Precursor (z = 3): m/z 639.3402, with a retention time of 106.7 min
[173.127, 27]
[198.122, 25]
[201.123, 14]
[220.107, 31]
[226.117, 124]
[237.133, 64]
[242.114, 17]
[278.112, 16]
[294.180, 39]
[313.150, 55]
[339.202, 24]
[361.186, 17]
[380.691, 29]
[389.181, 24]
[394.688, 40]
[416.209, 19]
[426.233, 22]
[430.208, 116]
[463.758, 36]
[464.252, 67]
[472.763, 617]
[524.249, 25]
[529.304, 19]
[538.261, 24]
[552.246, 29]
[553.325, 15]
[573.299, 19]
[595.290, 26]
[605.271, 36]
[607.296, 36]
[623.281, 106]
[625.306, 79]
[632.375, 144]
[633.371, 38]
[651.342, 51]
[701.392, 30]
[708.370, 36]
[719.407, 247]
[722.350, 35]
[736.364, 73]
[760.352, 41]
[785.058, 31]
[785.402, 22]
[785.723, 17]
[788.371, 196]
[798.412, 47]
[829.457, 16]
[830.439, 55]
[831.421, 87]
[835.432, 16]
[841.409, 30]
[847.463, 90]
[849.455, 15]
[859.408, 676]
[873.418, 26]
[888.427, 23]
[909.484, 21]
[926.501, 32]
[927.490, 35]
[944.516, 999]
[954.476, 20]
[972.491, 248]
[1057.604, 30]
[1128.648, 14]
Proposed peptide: VHPGSFYALPQSPQLFK
Conf.: 99%
Modified residues: none
Molecular formula: C92H134N22O23
Mass error: -0.2 ppm
Intensity explained: 84%
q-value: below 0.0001
Residues the ladder does not order: V1-H2, P3-F6, P13-L15, F16-K17
Annotated peaks: 198.122 is int(PQ-CO) | 226.117 is int(PQ) | 237.133 is b2 | 242.114 is int(PGS) | 294.180 is y2 | 313.150 is int(PQS) | 339.202 is int(LPQ) | 389.181 is int(PGSF) | 394.688 is b7^2+ | 426.233 is int(LPQS) | 430.208 is b8^2+ | 463.758 is y8-H2O^2+ | 464.252 is y8-NH3^2+ | 472.763 is y8^2+ | 529.304 is y9^2+ | 538.261 is int(PQSPQ) | 552.246 is int(PGSFY) | 607.296 is b6-H2O | 623.281 is int(PGSFYA) | 625.306 is b6 | 632.375 is y5 | 651.342 is int(PQSPQL) | 701.392 is y6-H2O | 719.407 is y6 | 788.371 is b7 | 829.457 is y7-H2O | 830.439 is y7-NH3 | 847.463 is y7 | 859.408 is b8 | 926.501 is y8-H2O | 927.490 is y8-NH3 | 944.516 is y8 | 954.476 is b9-H2O | 972.491 is b9 | 1057.604 is y9 | 1128.648 is y10

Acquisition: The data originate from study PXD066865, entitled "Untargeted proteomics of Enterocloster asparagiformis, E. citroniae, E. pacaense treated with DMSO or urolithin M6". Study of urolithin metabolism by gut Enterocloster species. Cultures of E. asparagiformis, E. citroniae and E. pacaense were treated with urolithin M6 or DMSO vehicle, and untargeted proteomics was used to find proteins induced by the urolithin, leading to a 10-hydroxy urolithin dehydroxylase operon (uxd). Experimental condition: material: cell lysate; treatment: vehicle (DMSO); time: 4 h. enzyme=trypsin. Which instrument? Orbitrap Fusion.